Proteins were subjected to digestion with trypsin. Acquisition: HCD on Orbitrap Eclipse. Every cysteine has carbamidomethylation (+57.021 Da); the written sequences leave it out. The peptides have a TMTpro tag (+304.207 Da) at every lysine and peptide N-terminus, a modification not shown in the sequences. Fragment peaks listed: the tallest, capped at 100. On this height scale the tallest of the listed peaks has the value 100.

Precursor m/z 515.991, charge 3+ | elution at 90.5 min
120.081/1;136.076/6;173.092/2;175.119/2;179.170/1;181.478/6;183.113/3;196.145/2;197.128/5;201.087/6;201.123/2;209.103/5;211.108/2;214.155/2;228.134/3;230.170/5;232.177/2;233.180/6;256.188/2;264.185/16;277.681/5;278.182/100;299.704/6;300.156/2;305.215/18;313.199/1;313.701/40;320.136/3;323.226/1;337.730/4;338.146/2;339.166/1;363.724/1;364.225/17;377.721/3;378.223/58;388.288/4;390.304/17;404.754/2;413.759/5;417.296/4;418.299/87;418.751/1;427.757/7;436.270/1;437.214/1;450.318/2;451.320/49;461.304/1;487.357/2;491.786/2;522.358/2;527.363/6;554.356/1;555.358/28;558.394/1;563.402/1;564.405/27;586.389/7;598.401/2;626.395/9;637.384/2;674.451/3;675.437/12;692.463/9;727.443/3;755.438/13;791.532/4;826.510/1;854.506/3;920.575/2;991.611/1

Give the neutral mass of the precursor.
A neutral mass of 1544.951 Da follows from (m/z − 1.00728) × 3.

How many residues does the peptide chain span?
8 residues long.

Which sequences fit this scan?
IHAEVQLK
Confidence: firm

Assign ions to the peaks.
173.092 is int AE-CO, 201.087 is int AE, 209.103 is int HA, 228.134 is int VQ, 278.182 is b2++, 300.156 is int AEV, 305.215 is intact tag, 313.701 is b3++, 320.136 is int HAE-H2O, 338.146 is int HAE, 378.223 is b4++, 390.304 is a1, 418.299 is b1, 418.751 is b5-H2O++, 427.757 is b5++, 437.214 is int HAEV, 451.320 is y1, 491.786 is b6++, 527.363 is a2, 555.358 is b2, 564.405 is y2, 598.401 is a3, 626.395 is b3, 674.451 is y3-H2O, 675.437 is y3-NH3, 692.463 is y3, 727.443 is a4, 755.438 is b4, 791.532 is y4, 826.510 is a5, 854.506 is b5, 920.575 is y5, 991.611 is y6

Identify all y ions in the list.
y1, y2, y3, y4, y5 and y6.

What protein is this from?
WASH complex subunit 4 (WASHC4, Q2M389, Homo sapiens), residues 22 to 29; the same sequence is also encoded elsewhere (other genes: 1).

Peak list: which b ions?
b1, b2, b3, b4, b5 and b6.

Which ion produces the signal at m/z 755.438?
Ion b4 is the peak at m/z 755.438: the first 4 residues (IHAE), charge 1+.